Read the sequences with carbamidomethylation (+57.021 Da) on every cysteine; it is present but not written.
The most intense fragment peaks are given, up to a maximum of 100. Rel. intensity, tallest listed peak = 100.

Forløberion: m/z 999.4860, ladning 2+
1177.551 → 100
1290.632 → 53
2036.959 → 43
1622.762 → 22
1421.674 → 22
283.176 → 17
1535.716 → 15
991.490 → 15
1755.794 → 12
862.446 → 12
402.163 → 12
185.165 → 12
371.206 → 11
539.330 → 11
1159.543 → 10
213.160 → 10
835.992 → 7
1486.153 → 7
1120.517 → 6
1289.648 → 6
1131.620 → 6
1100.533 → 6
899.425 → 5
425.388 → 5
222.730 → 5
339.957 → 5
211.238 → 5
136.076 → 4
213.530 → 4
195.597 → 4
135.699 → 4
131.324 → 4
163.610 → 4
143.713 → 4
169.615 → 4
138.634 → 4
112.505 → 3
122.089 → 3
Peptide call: VLYSNMLGEENTYLWR[Label:13C(6)15N(4)]
P(correct): 0.99
Next best: -
Elemental formula: C84[13C]6H134N18[15N]4O27S; Precursor error: -0.9 ppm; Matched intensity: 59%; Bonds covered: 9 of 15; Protein: Solute carrier family 25 member 3 (SLC25A3, Q00325); Protein positions: 146-161; Species: Homo sapiens
Fragment assignments: 371.206 y2+, 862.446 y6+, 991.490 y7+, 1177.551 y9+, 1290.632 y10+, 1421.674 y11+, 1535.716 y12+, 1622.762 y13+, 213.160 b2+, 1159.543 y9-H2O+, 185.165 a2+, 136.076 immonium Y

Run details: Sample species: Homo sapiens. Sample details: strain: Jurkat T cells with heavy-labelled Raji B cells; material: PD-1-OST affinity-purified complexes from cell lysate; extract: Strep-Tactin affinity purification. The protease here was trypsin. The mass spectrometer used for acquisition was Orbitrap Fusion Lumos. Fragment m/z values are singly charged equivalents where a charge could be assigned, and as recorded otherwise.